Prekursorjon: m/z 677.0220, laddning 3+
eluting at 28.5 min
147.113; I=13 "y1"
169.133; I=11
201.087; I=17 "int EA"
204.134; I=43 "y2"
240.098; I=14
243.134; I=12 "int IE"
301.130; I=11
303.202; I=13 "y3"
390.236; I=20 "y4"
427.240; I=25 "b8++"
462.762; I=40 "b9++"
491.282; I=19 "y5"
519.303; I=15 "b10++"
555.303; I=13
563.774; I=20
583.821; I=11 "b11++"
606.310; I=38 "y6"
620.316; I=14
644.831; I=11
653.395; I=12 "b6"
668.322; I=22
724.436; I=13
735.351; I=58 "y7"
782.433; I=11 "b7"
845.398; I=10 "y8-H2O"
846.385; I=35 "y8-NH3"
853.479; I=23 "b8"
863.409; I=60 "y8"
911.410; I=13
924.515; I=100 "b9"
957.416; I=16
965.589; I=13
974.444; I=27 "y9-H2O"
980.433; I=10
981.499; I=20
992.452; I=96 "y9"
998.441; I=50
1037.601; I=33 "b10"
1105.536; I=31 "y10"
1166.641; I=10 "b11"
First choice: KKPVEAEAAIEQEDTSVGK (prob. 0.99)
Mods: none
Monoisotopic mass: 2028.0375 Da
Mass error: +3.3 ppm
Share of listed intensity explained: 75%
Backbone bonds with an ion: 13 of 18
From protein: Aspartate--tRNA ligase, cytoplasmic (100122479, A0A7M7G7E5)
Location: 34-52
Protein's organism: Nasonia vitripennis

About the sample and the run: Sample origin: Nasonia vitripennis. The digesting enzyme was trypsin. Instrument for these spectra: Q Exactive HF.